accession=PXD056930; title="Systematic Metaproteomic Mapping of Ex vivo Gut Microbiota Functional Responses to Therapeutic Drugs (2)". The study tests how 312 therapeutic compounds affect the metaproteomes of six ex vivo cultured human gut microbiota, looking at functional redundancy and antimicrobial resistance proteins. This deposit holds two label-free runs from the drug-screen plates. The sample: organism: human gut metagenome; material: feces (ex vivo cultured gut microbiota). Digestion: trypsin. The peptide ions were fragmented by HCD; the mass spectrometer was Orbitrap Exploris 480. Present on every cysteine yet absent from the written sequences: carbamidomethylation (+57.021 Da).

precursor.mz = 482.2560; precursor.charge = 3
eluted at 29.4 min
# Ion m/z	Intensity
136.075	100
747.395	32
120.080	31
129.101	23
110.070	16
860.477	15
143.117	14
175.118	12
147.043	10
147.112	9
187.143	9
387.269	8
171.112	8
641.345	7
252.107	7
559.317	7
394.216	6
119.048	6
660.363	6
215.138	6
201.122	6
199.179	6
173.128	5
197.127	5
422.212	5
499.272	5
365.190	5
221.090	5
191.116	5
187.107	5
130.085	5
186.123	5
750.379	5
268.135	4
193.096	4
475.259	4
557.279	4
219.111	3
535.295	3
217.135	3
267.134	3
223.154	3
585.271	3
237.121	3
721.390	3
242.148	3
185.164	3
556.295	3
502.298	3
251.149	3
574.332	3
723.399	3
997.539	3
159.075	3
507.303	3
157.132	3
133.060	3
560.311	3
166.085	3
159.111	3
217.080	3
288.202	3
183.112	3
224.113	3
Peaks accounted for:
175.118  y(1)+
288.202  y(2)+
387.269  y(3)+
502.298  y(4)+
559.317  y(5)+
660.363  y(6)+
747.395  y(7)+
860.477  y(8)+
997.539  y(9)+
499.272  y(9)++
556.295  y(10)++
641.345  y(12)++
221.090  b(2)+
585.271  b(5)+
193.096  a(2)+
557.279  a(5)+
143.117  GI-CO internal
159.075  TG internal
171.112  GI internal
173.128  IS-CO internal
183.112  IS-H2O internal
201.122  IS internal
223.154  HI-CO internal
224.113  NH-CO internal
251.149  HI internal
252.107  NH internal
365.190  INH internal
422.212  GINH internal
110.070  imm(H)
136.075  imm(Y)
Leading candidate: YGINHISTGDVLR 99%
Molecular formula: C63H101N19O20 | Theoretical neutral mass: 1443.7470 Da | Backbone bonds with an ion: 12 of 12 | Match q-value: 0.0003 | Order not shown by the fragments: none